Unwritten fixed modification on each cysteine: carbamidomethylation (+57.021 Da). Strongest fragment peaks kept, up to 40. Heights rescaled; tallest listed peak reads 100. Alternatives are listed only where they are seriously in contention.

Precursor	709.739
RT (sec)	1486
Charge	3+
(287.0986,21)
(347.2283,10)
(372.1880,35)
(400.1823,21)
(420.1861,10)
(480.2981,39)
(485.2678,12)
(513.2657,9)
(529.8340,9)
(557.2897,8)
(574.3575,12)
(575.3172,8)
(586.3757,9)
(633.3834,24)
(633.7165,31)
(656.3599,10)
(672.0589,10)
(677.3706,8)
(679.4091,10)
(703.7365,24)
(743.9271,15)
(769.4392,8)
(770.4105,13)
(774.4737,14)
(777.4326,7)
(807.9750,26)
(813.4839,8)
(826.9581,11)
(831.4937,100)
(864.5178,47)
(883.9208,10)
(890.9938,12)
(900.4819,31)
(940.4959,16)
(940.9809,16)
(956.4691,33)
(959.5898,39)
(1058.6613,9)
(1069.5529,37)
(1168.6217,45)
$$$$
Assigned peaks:
287.0986	b4
347.2283	y3
372.1880	a5
400.1823	b5
480.2981	y9²⁺
513.2657	b6
529.8340	y10²⁺
574.3575	y5
586.3757	y11²⁺
633.3834	y18³⁺
633.7165	y18³⁺ 13C
677.3706	b14²⁺
679.4091	y13²⁺
703.7365	p-H2O³⁺
743.9271	y14²⁺
770.4105	b8
774.4737	y7
777.4326	b16²⁺
807.9750	y15²⁺
813.4839	y8-H2O
826.9581	b17²⁺
831.4937	y8
864.5178	y16²⁺
890.9938	b18²⁺
956.4691	b10
959.5898	y9
1058.6613	y10
1069.5529	b11
1168.6217	b12
Top hit: GGDGILKEGEIVKGTVVQVTK
Confidence: near certain, 99%
Elemental formula: C93H163N25O31
Explained intensity: 83%
Stretches of unproven order: G1-D3, G9-E10, T15-V16, V19-K21

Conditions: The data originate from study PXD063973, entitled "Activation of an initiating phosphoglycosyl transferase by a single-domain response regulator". The sample derives from Myxococcus xanthus DK 1622. Recorded for this sample: strain: DK1622 background; material: cells. Proteolysis was carried out with trypsin. The fragmentation method was HCD, and the measurements were made on Orbitrap Exploris 480.